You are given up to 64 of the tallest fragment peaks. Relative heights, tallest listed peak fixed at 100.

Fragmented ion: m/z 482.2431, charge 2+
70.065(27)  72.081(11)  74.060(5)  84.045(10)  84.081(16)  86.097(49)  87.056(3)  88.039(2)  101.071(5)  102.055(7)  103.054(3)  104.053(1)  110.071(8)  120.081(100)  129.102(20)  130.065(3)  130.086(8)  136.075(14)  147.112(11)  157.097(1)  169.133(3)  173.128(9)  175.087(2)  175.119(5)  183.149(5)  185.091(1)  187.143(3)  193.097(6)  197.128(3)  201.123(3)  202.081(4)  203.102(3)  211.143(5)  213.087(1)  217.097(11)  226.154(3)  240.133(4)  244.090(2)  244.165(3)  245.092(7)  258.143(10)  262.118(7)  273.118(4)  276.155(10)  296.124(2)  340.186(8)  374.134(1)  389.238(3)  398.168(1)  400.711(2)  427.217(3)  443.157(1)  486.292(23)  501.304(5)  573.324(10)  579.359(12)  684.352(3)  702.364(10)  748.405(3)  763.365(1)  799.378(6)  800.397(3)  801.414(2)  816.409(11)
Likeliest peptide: FNESPLEK
Certainty: 99%
PTMs: none | Chemical formula: C43H66N10O15 | Precursor mass error: +0.8 ppm | Backbone bonds with an ion: 7 of 7 | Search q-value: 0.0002 | Taxon: Mytilus edulis | Order taken from the database: none
Annotation:
70.065(27)(Imm-P)  72.081(11)(unassigned)  74.060(5)(unassigned)  84.045(10)(Imm-E-H2O)  84.081(16)(Imm-K-NH3)  86.097(49)(Imm-L/I)  87.056(3)(Imm-N)  88.039(2)(unassigned)  101.071(5)(unassigned)  102.055(7)(Imm-E)  103.054(3)(unassigned)  104.053(1)(unassigned)  110.071(8)(unassigned)  120.081(100)(Imm-F)  129.102(20)(y1-H2O)  130.065(3)(unassigned)  130.086(8)(y1-NH3)  136.075(14)(unassigned)  147.112(11)(y1)  157.097(1)(int SP-CO)  169.133(3)(unassigned)  173.128(9)(unassigned)  175.087(2)(unassigned)  175.119(5)(unassigned)  183.149(5)(int PL-CO)  185.091(1)(int SP)  187.143(3)(unassigned)  193.097(6)(unassigned)  197.128(3)(unassigned)  201.123(3)(unassigned)  202.081(4)(unassigned)  203.102(3)(unassigned)  211.143(5)(int PL)  213.087(1)(unassigned)  217.097(11)(unassigned)  226.154(3)(unassigned)  240.133(4)(unassigned)  244.090(2)(int NE)  244.165(3)(unassigned)  245.092(7)(b2-NH3)  258.143(10)(y2-H2O)  262.118(7)(b2)  273.118(4)(unassigned)  276.155(10)(y2)  296.124(2)(unassigned)  340.186(8)(int PLE)  374.134(1)(b3-NH3)  389.238(3)(y3)  398.168(1)(unassigned)  400.711(2)(unassigned)  427.217(3)(int ESPL)  443.157(1)(unassigned)  486.292(23)(y4)  501.304(5)(unassigned)  573.324(10)(y5)  579.359(12)(unassigned)  684.352(3)(y6-H2O)  702.364(10)(y6)  748.405(3)(unassigned)  763.365(1)(unassigned)  799.378(6)(y7-NH3)  800.397(3)(unassigned)  801.414(2)(unassigned)  816.409(11)(y7)

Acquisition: Species sampled: Mytilus edulis. The sample: material: digestive gland mitochondria; extract: phosphoprotein enrichment; treatment: hypoxia-reoxygenation (10 min anoxia, 15 min reoxygenation). Peptides were generated by digestion with trypsin. Mass spectrometer: Q Exactive.